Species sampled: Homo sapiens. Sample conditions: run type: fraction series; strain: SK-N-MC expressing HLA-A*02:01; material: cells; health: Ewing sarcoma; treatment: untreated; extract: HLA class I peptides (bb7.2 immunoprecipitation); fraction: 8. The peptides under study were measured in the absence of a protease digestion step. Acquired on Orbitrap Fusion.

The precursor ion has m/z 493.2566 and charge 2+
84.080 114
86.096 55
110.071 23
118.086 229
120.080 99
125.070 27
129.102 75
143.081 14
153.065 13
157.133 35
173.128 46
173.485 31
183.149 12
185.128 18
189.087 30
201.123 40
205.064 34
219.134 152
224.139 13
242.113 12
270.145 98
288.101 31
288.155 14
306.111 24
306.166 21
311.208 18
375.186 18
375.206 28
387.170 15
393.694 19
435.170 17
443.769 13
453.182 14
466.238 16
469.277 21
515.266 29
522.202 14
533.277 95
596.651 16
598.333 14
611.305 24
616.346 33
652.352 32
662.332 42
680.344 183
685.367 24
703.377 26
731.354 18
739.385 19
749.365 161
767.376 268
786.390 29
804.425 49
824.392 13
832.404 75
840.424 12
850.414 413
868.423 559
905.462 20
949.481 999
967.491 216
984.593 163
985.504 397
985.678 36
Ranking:
1. KVM[Oxidation]GTFSTV [0.99]
Chemical formula: C43H72N10O14S
Calculated mass: 984.4950 Da
Mass error: +3.7 ppm
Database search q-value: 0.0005
Observed mass: 984.499 Da
Annotation: y1 = 118.086 | y2 = 219.134 | y3 = 306.166 | y6 = 611.305 | b3 = 375.206 | b5 = 533.277 | b6 = 680.344 | b7 = 767.376 | b8 = 868.423 | y2-H2O = 201.123 | y3-H2O = 288.155 | b3-CH4SO = 311.208 | b5-CH4SO = 469.277 | b5-H2O = 515.266 | b6-CH4SO = 616.346 | b6-H2O = 662.332 | b7-CH4SO = 703.377 | b7-H2O = 749.365 | b7-H2O(2+) = 375.186 | b8-CH4SO = 804.425 | b8-H2O = 850.414 | a6 = 652.352 | a7 = 739.385 | a8 = 840.424 | parent = 985.504 | internal ST = 189.087 | internal M[Oxidation]G = 205.064 | internal M[Oxidation]GT-H2O = 288.101 | internal M[Oxidation]GT = 306.111 | internal M[Oxidation]GTF = 453.182 | immonium K-NH3 = 84.080 | immonium F = 120.080